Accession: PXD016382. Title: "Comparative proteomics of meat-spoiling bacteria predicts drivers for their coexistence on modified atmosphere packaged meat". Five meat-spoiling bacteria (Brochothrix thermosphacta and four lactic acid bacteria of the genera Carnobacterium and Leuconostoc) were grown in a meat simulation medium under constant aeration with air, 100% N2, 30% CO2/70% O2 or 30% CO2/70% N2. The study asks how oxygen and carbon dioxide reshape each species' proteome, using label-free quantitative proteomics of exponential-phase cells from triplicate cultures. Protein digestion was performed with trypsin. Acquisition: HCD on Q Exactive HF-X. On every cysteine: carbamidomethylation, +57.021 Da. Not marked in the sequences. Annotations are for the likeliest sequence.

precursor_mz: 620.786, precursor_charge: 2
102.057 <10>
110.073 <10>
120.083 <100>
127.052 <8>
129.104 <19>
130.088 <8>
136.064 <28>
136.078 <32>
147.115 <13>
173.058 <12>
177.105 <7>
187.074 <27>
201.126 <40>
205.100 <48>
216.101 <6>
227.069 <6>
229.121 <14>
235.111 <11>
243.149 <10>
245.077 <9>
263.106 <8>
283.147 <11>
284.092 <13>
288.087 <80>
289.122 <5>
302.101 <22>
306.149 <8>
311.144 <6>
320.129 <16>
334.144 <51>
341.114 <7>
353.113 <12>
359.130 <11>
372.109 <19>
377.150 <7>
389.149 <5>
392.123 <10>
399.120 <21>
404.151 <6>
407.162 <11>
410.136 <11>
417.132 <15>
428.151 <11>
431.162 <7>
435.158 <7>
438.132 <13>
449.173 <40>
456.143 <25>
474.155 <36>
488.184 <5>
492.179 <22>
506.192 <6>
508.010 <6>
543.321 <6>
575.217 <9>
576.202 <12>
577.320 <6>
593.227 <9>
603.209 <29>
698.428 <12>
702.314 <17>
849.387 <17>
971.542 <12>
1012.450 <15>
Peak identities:
110.07 imm. H
120.08 imm. F
129.10 y1-H2O
130.09 y1-NH3
136.08 imm. Y
147.12 y1
201.13 a2
229.12 b2
702.31 y6
849.39 y7
1012.45 y8
Proposed sequence: DIYFSDDTHK (probable, 90%)
Calculated monoisotopic mass: 1239.5408 Da
Matched intensity: 26%
Cleavages seen: 4 of 9
Taxon: Brochothrix thermosphacta